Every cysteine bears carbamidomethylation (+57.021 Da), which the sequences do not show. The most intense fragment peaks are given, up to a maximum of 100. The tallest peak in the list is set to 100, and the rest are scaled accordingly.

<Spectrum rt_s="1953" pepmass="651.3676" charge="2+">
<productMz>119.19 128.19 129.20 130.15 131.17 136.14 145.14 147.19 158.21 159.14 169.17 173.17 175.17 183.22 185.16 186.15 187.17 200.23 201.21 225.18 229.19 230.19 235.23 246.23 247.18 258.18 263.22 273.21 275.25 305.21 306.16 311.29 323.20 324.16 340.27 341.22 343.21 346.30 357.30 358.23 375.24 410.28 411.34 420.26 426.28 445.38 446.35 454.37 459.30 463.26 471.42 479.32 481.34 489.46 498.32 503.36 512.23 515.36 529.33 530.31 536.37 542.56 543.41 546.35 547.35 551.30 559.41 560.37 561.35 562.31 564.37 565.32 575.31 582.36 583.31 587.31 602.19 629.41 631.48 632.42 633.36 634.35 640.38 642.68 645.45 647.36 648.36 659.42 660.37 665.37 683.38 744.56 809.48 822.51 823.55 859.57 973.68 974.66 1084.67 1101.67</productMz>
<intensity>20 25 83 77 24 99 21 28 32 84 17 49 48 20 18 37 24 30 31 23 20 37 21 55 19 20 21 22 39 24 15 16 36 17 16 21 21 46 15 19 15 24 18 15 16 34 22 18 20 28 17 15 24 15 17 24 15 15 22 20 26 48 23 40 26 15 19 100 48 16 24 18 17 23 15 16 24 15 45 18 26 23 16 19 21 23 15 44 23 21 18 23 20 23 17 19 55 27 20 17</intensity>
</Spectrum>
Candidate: VTQNDIWVAKK (firm)
Formula: C59H96N16O17
Mass error: +5.2 ppm
Matched intensity: 25%
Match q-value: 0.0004
Taxon: Trypanosoma brucei
Order not fixed by the main ion series: V1-T2
Explained peaks:
immonium W: 159.14
y1-H2O: 129.20
y8: 973.68
a2: 173.17
y3: 346.30
y5: 631.48
y2: 275.25
y4: 445.38
b2: 201.21
y1: 147.19
y8+i: 974.66
y6: 744.56
b2-H2O: 183.22
y9-NH3: 1084.67
parent-H2O(2+): 642.68
y7: 859.57
y5+i: 632.42
y9: 1101.67
b4-NH3: 426.28
b3-H2O: 311.29

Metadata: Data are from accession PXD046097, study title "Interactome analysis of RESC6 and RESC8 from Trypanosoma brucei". This one is from Trypanosoma brucei. Sample conditions: strain: procyclic form 29-13; material: mitochondrial extract; extract: streptavidin pulldown of biotinylated proteins; genotype: RESC8-TurboID, RESC14 RNAi. Proteolytic enzyme: trypsin. The instrument in this experiment was Orbitrap Fusion Lumos; ions were fragmented by HCD. Expect fragment mass errors of up to 0.5 m/z.